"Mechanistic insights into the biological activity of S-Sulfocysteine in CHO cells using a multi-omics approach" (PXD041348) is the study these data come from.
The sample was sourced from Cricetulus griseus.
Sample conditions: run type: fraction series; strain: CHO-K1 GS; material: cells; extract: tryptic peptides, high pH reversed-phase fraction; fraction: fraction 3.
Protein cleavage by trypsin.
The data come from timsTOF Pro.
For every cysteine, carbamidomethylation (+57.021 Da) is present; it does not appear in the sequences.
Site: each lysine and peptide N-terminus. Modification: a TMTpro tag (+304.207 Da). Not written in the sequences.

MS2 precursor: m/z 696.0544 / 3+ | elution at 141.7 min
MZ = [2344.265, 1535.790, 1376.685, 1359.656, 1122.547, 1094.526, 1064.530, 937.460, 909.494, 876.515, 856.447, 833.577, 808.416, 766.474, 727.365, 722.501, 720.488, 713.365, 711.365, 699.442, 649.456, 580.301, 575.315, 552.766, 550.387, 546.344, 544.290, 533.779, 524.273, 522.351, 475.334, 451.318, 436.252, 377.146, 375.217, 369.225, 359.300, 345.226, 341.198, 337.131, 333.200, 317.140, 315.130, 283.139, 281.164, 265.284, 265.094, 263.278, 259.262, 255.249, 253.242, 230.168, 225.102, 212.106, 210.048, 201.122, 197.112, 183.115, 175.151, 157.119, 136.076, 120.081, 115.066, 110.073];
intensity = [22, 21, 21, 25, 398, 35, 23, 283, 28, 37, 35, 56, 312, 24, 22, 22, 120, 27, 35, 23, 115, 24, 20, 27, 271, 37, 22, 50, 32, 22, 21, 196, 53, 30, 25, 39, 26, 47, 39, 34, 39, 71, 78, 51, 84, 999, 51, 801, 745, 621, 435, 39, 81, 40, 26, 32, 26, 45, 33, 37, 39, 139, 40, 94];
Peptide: MSGDLEQGMLAVVK (high, 99%)
Modified residues: only the fixed ones; Molecular formula: C78[13C]14H158N18[15N]4O27S2; Monoisotopic mass: 2085.1459 Da; Matched intensity: 26%
Fragment assignments:
y1	451.318
y2	550.387
y3	649.456
y4	720.488
y5	833.577
b1	436.252
b3	580.301
b5	808.416
b6	937.460
b8	1122.547
int(EQG)	315.130